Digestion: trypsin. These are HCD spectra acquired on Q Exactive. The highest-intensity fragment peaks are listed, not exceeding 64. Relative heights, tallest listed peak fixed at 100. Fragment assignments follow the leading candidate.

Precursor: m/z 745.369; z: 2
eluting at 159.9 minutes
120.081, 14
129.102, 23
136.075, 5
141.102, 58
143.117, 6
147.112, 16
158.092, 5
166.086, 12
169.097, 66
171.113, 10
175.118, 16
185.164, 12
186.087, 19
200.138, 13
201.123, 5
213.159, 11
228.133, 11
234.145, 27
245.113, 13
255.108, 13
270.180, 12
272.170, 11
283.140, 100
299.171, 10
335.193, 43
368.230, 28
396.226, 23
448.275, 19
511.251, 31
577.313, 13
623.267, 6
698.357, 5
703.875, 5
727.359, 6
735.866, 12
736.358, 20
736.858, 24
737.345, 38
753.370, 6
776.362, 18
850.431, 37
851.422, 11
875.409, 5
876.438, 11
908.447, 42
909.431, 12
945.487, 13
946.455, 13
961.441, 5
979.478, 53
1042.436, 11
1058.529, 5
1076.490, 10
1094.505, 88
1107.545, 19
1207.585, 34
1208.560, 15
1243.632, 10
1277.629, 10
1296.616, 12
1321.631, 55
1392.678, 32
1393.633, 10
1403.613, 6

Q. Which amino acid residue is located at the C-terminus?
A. It is lysine (K).

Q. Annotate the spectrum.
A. 147.112 [y1]; 234.145 [y2]; 335.193 [y3]; 448.275 [y4]; 577.313 [y5]; 737.345 [y6]; 850.431 [y7]; 979.478 [y8]; 1094.505 [y9]; 1207.585 [y10]; 1321.631 [y11]; 1392.678 [y12]; 169.097 [b2]; 283.140 [b3]; 396.226 [b4]; 511.251 [b5]; 753.370 [b7]; 1042.436 [b9]; 129.102 [y1-H2O]; 1076.490 [y9-H2O]; 623.267 [b6-NH3]; 141.102 [a2]; 368.230 [a4]; 736.358 [p-H2O++]; 736.858 [p-NH3++]; 158.092 [internal AN-CO]; 186.087 [internal AN]; 200.138 [internal NL-CO]; 228.133 [internal NL]; 299.171 [internal ANL]

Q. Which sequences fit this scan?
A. PANLDELC[Carbamidomethyl]EITSK (prob. 99%)

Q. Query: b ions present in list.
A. b2, b3, b4, b5, b7 and b9.

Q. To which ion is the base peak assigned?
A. The signal at m/z 283.140 corresponds to b3, namely the first 3 residues (PAN), charge 1+.

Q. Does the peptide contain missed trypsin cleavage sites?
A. None.